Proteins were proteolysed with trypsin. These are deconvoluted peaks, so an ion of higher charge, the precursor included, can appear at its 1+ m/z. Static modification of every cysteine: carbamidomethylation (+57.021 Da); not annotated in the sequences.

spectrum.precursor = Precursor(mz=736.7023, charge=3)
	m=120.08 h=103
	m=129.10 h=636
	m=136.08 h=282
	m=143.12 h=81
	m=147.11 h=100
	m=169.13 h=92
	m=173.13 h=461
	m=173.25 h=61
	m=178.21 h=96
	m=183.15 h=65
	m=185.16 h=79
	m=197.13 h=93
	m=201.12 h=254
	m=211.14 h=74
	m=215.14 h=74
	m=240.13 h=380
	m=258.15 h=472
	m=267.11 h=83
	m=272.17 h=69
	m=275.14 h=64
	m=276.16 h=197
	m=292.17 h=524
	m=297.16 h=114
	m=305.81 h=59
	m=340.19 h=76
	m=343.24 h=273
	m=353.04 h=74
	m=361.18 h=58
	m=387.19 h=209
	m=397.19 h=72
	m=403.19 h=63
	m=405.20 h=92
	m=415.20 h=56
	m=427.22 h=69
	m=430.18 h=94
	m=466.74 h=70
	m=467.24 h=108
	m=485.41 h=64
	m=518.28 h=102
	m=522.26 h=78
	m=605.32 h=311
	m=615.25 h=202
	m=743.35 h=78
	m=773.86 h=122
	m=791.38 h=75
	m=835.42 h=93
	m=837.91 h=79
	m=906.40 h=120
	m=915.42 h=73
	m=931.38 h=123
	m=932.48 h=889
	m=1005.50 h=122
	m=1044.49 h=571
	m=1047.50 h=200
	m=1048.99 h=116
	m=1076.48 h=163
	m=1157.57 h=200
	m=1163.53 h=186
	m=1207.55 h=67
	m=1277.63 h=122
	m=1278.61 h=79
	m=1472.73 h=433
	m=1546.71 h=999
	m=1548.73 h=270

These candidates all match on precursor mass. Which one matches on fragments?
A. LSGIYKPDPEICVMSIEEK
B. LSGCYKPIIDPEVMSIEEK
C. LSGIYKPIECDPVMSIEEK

Option C. Matched b and y ions by option: 12 for A, 9 for B and 16 for C.

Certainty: near certain, 99%
What each peak is:
* 129.10 = y1-H2O
* 136.08 = Imm-Y
* 147.11 = y1
* 169.13 = internal PV-CO
* 173.13 = a2
* 183.15 = internal PI-CO
* 197.13 = internal PV
* 201.12 = b2
* 211.14 = internal PI
* 240.13 = b3-H2O
* 258.15 = b3
* 276.16 = y2
* 292.17 = internal YK
* 340.19 = internal PIE
* 387.19 = y3-H2O
* 405.20 = y3
* 415.20 = internal PVMS
* 466.74 = y8++
* 518.28 = y4
* 605.32 = y5
* 615.25 = internal PIECD
* 773.86 = y13++
* 835.42 = y7
* 837.91 = y14++
* 932.48 = y8
* 1047.50 = y9
* 1207.55 = y10
* 1472.73 = b13
* 1546.71 = y13